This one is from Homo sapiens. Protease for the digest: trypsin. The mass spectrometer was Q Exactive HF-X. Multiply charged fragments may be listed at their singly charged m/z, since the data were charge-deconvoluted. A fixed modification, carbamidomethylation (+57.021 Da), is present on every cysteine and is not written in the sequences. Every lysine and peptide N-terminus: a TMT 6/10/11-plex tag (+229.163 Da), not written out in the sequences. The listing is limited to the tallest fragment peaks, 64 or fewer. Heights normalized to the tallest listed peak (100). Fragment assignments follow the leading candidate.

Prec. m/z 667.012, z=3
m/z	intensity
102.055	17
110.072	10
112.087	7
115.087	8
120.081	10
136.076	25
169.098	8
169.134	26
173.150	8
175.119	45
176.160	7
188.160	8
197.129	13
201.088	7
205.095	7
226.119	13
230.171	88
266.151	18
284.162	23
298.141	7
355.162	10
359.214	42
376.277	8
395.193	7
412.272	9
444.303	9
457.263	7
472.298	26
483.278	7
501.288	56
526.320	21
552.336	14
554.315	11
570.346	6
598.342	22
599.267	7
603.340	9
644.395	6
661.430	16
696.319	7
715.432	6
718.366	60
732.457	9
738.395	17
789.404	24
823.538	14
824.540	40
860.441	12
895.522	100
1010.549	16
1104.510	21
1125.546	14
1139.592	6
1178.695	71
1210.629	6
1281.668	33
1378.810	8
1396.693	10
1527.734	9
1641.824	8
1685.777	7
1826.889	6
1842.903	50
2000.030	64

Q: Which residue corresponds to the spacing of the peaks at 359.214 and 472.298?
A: The gap equals 113.084 and corresponds to leucine or isoleucine (L/I), which has a residue mass of 113.084.

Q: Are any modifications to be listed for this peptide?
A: No, there is none to report.

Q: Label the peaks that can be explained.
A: E immonium 102.055; R-NH3 immonium 112.087; Y immonium 136.076; y1+ 175.119; intact tag 230.171; b1+ 359.214; a2+ 444.303; b2+ 472.298; b3+ 603.340; y3-NH3+ 644.395; y4-NH3+ 715.432; b4+ 718.366; y4+ 732.457; b5+ 789.404; b6+ 860.441; y5+ 895.522; y6+ 1010.549; b8+ 1104.510; y7+ 1139.592; y8+ 1210.629; y9+ 1281.668; y10+ 1396.693; y11+ 1527.734

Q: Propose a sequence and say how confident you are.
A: EIMDAAEDYAKER (prob. 0.99)

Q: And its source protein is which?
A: Aspartate--tRNA ligase, cytoplasmic (DARS1, P14868), residues 16 to 28.

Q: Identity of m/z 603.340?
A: You are looking at b3+ at m/z 603.340, which corresponds to the first 3 residues (EIM), charge 1+.

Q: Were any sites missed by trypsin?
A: Missed sites: 1, after K11.